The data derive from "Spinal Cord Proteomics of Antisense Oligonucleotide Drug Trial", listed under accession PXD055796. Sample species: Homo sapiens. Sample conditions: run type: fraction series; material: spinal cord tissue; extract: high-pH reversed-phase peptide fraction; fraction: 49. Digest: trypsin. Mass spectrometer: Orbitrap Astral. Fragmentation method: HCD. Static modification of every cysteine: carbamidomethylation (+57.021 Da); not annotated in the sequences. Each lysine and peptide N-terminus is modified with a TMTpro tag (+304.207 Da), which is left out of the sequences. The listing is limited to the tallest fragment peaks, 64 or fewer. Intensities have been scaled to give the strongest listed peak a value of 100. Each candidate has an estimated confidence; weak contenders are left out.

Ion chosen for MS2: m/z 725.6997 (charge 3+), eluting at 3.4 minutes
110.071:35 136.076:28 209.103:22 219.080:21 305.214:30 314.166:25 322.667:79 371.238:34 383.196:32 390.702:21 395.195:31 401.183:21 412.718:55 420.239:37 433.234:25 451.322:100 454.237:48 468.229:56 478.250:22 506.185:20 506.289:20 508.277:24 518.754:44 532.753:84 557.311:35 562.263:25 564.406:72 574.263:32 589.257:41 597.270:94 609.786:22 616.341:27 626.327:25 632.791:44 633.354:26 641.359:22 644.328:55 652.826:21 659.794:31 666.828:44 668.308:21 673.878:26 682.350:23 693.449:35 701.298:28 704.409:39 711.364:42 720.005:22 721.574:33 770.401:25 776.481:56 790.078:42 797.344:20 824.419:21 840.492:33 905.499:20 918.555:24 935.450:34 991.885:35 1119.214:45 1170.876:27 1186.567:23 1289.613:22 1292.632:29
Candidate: DHSYQEEAAM[Oxidation]ELK, probability 99%
PTMs: oxidation on M10; Error: -1.7 ppm; Matched intensity: 49%; Cleavages seen: 11 of 12; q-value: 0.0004; Organism: Homo sapiens; Measured neutral mass: 2174.077 Da; Residues the ladder does not order: Y4-Q5
Identified fragments: 451.322 -> y1, 564.406 -> y2, 693.449 -> y3, 840.492 -> y4, 420.239 -> b1, 557.311 -> b2, 644.328 -> b3, 322.667 -> b3²⁺, 935.450 -> b5, 468.229 -> b5²⁺, 532.753 -> b6²⁺, 597.270 -> b7²⁺, 632.791 -> b8²⁺, 668.308 -> b9²⁺, 776.481 -> y4-CH4SO, 918.555 -> y6-CH4SO, 626.327 -> b3-H2O, 395.195 -> b4-H2O²⁺, 659.794 -> b9-NH3²⁺, 797.344 -> b11-H2O²⁺, 616.341 -> a3, 219.080 -> int(AM[Oxidation]), 110.071 -> immonium H, 136.076 -> immonium Y, 305.214 -> cleaved tag